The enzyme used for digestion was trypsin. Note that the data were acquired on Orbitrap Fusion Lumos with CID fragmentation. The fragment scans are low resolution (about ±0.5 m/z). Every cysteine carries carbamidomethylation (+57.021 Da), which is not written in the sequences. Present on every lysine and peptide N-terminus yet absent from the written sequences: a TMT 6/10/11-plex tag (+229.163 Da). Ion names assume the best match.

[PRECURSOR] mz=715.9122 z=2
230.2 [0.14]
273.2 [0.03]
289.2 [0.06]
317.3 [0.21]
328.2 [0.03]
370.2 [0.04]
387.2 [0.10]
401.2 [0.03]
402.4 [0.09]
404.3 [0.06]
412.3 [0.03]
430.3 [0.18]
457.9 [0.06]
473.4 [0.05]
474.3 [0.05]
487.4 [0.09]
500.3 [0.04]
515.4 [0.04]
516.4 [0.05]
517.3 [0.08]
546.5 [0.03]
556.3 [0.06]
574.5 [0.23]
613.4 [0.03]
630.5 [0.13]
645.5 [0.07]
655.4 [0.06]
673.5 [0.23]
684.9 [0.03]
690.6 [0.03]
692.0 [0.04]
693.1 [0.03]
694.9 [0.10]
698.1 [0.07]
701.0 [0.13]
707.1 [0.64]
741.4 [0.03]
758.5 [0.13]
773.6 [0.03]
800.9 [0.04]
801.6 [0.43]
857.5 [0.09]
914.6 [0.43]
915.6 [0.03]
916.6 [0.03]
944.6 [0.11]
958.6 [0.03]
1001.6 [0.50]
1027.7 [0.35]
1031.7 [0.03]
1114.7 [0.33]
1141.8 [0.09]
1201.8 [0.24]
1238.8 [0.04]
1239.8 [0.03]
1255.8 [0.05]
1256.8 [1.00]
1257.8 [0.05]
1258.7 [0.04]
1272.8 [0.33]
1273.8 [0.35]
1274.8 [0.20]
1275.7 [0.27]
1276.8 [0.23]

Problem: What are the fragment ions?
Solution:
404.3  y3+
517.3  y4+
630.5  y5+
758.5  y6+
857.5  y7+
944.6  y8+
1001.6  y9+
1114.7  y10+
317.3  b1+
430.3  b2+
487.4  b3+
574.5  b4+
673.5  b5+
801.6  b6+
914.6  b7+
1027.7  b8+
1141.8  b9+
1256.8  b10+
273.2  y2-NH3+
387.2  y3-NH3+
500.3  y4-NH3+
613.4  y5-NH3+
741.4  y6-NH3+
412.3  b2-H2O+
556.3  b4-H2O+
655.4  b5-H2O+
1238.8  b10-H2O+
289.2  a1+
402.4  a2+
546.5  a4+
645.5  a5+
773.6  a6+
707.1  prec-H2O++
915.6  b7+ isotope
1257.8  b10+ isotope

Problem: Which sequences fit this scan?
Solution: {"SLGSVQLINDR": "99%"}

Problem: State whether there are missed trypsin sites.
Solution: None were missed.